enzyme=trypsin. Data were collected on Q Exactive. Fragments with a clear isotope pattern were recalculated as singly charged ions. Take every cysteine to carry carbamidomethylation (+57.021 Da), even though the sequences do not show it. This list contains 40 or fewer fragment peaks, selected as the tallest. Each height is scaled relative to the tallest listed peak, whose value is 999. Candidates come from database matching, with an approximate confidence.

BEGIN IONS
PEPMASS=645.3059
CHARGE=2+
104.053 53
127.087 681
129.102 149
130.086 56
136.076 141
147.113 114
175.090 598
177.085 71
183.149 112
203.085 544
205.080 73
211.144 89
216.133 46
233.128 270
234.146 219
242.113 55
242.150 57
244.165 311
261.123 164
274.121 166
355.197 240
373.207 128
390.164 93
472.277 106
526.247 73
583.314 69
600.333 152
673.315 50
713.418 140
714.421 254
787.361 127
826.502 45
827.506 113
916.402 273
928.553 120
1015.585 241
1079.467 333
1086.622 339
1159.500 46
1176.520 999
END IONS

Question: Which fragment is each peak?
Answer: 147.113 y1 +K, 234.146 y2 +S, 526.247 y4 +YE, 673.315 y5 +F, 787.361 y6 +N, 916.402 y7 +E, 1079.467 y8 +Y, 1176.520 y9 +P, 211.144 b2 +IP, 129.102 y1-H2O, 130.086 y1-NH3, 216.133 y2-H2O, 1159.500 y9-NH3, 183.149 a2, 390.164 int(PYE), 136.076 immonium Y

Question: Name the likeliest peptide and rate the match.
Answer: IPYENFYESK
Estimated confidence: very strong, 99%

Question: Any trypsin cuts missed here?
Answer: No missed cleavages.

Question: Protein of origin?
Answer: Failed axon connections homolog (NEMVEDRAFT_v1g98829, A7RZI7), residues 31 to 40.